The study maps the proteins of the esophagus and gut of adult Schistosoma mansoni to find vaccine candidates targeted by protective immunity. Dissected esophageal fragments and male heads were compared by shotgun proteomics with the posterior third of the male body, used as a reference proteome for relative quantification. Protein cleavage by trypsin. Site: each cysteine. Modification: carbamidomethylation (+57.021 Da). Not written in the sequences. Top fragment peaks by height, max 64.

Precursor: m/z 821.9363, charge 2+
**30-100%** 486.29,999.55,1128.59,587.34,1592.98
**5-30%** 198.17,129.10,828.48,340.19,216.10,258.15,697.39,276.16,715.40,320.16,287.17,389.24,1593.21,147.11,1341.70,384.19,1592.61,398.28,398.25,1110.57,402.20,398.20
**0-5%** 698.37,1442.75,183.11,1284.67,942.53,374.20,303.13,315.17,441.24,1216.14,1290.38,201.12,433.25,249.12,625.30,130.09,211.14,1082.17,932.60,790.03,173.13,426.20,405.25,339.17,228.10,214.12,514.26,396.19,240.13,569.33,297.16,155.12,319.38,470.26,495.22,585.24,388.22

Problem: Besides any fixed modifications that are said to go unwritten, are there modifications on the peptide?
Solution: Nope.

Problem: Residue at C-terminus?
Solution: Lysine, written K.

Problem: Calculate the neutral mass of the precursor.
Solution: Subtract 1.00728 from the m/z and multiply the result by 2: 1641.858 Da.

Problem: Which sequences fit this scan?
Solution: ISTGGVEGNIQTPLEK
ID confidence: 99%

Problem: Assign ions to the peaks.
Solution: 129.10: y(1)-18 | 130.09: y(1)-17 | 147.11: y(1) | 173.13: a(2) | 183.11: b(2)-18 | 201.12: b(2) | 211.14: internal-PL | 214.12: internal-GGV | 216.10: internal-TGG | 258.15: y(2)-18 | 276.16: y(2) | 303.13: internal-STGG | 315.17: internal-TGGV | 340.19: internal-PLE | 389.24: y(3) | 398.20: b(5)-18 | 441.24: internal-TPLE | 486.29: y(4) | 569.33: y(5)-18 | 587.34: y(5) | 697.39: y(6)-18 | 698.37: y(6)-17 | 715.40: y(6) | 828.48: y(7) | 942.53: y(8) | 999.55: y(9) | 1110.57: y(10)-18 | 1128.59: y(10) | 1284.67: y(12) | 1341.70: y(13) | 1442.75: y(14)